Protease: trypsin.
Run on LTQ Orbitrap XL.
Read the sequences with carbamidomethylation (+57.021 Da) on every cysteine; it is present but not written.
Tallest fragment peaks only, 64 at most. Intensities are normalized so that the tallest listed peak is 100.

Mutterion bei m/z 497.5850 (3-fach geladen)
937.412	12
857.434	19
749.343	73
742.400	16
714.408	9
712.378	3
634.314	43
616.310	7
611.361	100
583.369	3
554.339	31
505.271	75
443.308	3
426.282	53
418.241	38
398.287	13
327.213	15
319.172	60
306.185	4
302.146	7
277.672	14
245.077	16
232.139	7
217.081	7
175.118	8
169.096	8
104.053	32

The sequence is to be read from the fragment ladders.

Precursor m/z = 497.5850, charge = 3+, neutral mass = 1489.733 Da.

y ions: C-terminus first, starting mass water plus a proton (19.018):
y1 175.118: +156.100 = R
y2 232.139: +57.021 = G
y3 319.172: +87.033 = S
y4 418.241: +99.069 = V
y5 505.271: +87.030 = S
y6 634.314: +129.043 = E
y7 749.343: +115.029 = D
y9 937.412: +188.069 = possibly G + M, or S + T (order not shown)
Intact peptide (MH+) less the final y ion: 553.33 = an unread stretch

b series, read from the N-terminus, beginning at a proton (1.007):
b(n) 327.213: +326.206 = an unread stretch
b(n) 426.282: +99.069 = V
b(n) 554.339: +128.057 = Q
b(n) 611.361: +57.022 = G
b(n) 742.400: +131.039 = M
b(n) 857.434: +115.034 = D

Sequence with mass gaps: {326.206}VQGMDESVSGR.

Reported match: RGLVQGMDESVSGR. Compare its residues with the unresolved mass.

326.206 = RGL (calculated 326.207)
Total: 1489.731 Da calculated, 1489.733 Da from the precursor.

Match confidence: firm
Peak assignments: 104.053 imm(M); 175.118 y1; 217.081 internal-ES; 232.139 y2; 245.077 internal-DE; 277.672 b5 2+; 302.146 y3-NH3; 306.185 b6 2+; 319.172 y3; 327.213 b3; 398.287 a4; 418.241 y4; 426.282 b4; 505.271 y5; 554.339 b5; 583.369 a6; 611.361 b6; 616.310 y6-H2O; 634.314 y6; 714.408 a7; 742.400 b7; 749.343 y7; 857.434 b8; 937.412 y9